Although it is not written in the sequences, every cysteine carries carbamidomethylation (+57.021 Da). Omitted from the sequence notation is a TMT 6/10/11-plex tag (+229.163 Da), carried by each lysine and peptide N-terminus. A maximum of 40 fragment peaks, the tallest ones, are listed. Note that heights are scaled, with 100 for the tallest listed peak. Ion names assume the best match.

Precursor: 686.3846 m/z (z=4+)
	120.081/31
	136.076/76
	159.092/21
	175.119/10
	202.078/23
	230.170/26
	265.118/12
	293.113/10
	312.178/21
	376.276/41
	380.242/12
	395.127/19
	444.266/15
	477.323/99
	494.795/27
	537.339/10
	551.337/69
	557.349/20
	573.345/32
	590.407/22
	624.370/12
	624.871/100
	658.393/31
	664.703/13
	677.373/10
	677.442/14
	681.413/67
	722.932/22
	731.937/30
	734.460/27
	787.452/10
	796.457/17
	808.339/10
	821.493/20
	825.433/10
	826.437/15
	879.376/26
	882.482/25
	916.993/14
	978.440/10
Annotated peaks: 624.871 -> b7^2, 477.323 -> y2, 551.337 -> b6^2, 681.413 -> b8^2, 376.276 -> y1, 120.081 -> imm. F, 731.937 -> b9^2, 494.795 -> b5^2, 734.460 -> y5, 230.170 -> whole tag, 882.482 -> b12^2, 722.932 -> b9-H2O^2, 590.407 -> y3, 821.493 -> y6, 796.457 -> b10^2, 677.442 -> y4, 916.993 -> b13-H2O^2, 380.242 -> b3^2, 787.452 -> b10-H2O^2
ID: KGDTQIFITEGDSASGSITK (confidence 0.99)
Mods: only the fixed ones | Bonds covered: 14 of 19 | Neutral mass: 2741.509 Da | Stretches of unproven order: K1-D3, T4-Q5, G11-D12, S13-A14

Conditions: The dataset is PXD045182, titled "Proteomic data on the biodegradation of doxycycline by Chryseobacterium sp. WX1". organism=Chryseobacterium sp. P567. Conditions of this sample: strain: WX1; material: cells; time: 24 h; medium: doxycycline degradation medium. The protease used was trypsin. The mass spectrometer used was Orbitrap Exploris 480, with HCD as the fragmentation method.